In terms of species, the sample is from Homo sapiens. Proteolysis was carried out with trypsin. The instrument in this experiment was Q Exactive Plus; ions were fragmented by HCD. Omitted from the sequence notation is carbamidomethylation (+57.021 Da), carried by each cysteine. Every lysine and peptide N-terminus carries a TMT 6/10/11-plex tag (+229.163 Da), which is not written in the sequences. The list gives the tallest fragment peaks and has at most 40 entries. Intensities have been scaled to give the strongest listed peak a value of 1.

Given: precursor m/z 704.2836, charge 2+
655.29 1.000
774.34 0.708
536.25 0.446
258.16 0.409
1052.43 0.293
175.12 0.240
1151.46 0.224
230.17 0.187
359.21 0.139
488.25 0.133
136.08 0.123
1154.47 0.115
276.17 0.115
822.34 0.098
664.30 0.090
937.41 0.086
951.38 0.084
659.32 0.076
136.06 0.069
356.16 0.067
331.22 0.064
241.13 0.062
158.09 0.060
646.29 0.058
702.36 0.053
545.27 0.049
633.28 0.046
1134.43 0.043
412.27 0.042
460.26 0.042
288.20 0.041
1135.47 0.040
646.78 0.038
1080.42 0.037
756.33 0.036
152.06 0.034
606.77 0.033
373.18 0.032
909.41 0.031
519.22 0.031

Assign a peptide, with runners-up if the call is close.
EEGNDYDT(ph)R
Confidence in the match: 99%

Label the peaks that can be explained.
| m/z | ion |
|---|---|
| 175.12 | y1 |
| 359.21 | b1 |
| 488.25 | b2 |
| 545.27 | b3 |
| 659.32 | b4 |
| 774.34 | b5 |
| 937.41 | b6 |
| 1052.43 | b7 |
| 158.09 | y1-17 |
| 258.16 | y2-98 |
| 373.18 | y3-98 |
| 536.25 | y4-98 |
| 822.34 | y7-98 |
| 951.38 | y8-98 |
| 756.33 | b5-18 |
| 1135.47 | b8-98 |
| 331.22 | a1 |
| 460.26 | a2 |
| 909.41 | a6 |
| 655.29 | precursor-98^2+ |
| 136.08 | Imm-Y |
| 230.17 | whole tag |

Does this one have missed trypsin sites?
No, none.

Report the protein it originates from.
YTH domain-containing protein 1 (YTHDC1, Q96MU7), residues 259 to 267.